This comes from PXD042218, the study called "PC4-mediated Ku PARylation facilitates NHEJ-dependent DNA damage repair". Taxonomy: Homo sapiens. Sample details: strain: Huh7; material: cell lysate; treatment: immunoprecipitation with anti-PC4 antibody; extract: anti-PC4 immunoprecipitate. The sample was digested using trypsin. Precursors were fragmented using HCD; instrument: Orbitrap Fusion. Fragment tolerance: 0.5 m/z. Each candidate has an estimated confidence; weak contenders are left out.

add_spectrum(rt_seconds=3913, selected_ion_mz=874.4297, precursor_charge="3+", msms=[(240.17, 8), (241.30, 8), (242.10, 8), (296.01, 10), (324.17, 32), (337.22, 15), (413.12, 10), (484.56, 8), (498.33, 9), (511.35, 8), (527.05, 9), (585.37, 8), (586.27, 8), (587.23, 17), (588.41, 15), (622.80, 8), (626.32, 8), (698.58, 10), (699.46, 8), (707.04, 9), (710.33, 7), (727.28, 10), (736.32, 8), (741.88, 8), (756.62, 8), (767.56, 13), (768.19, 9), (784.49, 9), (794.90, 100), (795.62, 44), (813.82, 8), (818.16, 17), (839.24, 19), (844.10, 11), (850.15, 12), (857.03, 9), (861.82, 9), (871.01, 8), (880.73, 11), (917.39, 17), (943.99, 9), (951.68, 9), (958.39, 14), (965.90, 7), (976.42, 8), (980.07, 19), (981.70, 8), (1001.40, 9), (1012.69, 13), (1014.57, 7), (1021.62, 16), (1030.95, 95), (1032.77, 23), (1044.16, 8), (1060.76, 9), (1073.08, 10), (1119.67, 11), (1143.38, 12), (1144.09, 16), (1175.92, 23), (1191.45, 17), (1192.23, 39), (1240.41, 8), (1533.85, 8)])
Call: [Gln->pyro-Glu]-QQPPEPEWIGDGESTSPSDKVVKK, probability 90%
Precursor mass error: +0.6 ppm
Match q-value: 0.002
Source protein: ATP-binding cassette sub-family F member 1 (ABCF1, Q8NE71)
Position in protein: 7-30
Precursor neutral mass: 2620.267 Da
Residues the ladder does not order: Q1-Q2, P4-P6, W8-I9, G10-T15, P17-K24
Fragment annotation:
| m/z | ion |
|---|---|
| 240.17 | b2 |
| 337.22 | b3 |
| 767.56 | y15^2 or b14^2 |
| 794.90 | y22^3 |
| 818.16 | b15^2 |
| 861.82 | b16^2 |
| 917.39 | y17^2 |
| 958.39 | b8-NH3 |
| 981.70 | y18^2 |
| 1143.38 | y21^2 |
| 1191.45 | y22^2 |
| 1533.85 | y15 |